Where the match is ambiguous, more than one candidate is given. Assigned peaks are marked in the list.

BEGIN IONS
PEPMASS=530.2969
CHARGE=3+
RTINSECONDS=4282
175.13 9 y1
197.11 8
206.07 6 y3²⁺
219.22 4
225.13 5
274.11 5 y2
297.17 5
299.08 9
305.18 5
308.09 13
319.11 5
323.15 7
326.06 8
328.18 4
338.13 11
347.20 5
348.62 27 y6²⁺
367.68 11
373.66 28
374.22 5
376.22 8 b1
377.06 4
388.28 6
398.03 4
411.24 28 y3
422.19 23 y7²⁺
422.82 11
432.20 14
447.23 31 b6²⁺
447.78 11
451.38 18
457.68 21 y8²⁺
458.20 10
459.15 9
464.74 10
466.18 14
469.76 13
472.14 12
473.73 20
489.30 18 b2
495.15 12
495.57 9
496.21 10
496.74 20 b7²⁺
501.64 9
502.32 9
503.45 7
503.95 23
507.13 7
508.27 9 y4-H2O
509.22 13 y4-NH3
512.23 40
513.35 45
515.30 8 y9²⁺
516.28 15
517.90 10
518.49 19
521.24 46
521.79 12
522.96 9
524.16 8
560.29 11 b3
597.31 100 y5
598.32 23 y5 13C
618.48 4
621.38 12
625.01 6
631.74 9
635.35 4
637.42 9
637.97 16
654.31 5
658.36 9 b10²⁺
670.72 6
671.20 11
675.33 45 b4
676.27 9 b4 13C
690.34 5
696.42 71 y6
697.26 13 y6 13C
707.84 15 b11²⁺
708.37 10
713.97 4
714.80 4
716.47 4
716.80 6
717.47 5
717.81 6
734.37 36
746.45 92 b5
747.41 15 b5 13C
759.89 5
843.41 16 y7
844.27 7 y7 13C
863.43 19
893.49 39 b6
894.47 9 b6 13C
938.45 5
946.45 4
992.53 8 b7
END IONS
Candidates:
1. (+304.21)-ALADAFVADHVR: very high
Modifications: a TMTpro tag on the N-terminus | Formula: C65[13C]7H114N18[15N]2O20 | Theoretical neutral mass: 1587.8694 Da | Precursor error: -0.3 ppm | Explained intensity: 48% | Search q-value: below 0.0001 | Source protein: Polysaccharide chain length determinant N-terminal domain-containing protein (KY5_0163c, A0A291Q0G5) | Position in protein: 137-148 | Measured neutral mass: 1587.869 Da | Order not fixed by the main ion series: A8-D9

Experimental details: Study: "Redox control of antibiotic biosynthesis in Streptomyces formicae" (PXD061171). Source organism: Streptomyces formicae. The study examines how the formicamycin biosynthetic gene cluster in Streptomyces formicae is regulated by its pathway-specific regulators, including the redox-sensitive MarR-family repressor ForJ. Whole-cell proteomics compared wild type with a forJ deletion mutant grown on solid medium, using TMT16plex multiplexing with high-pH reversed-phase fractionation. Experimental condition: material: whole-cell biomass; medium: SFM agar; time: 5 days growth. Protease for the digest: trypsin. The mass spectrometer used was Orbitrap Eclipse, with CID as the fragmentation method. The fragment scans are low resolution (about ±0.5 m/z).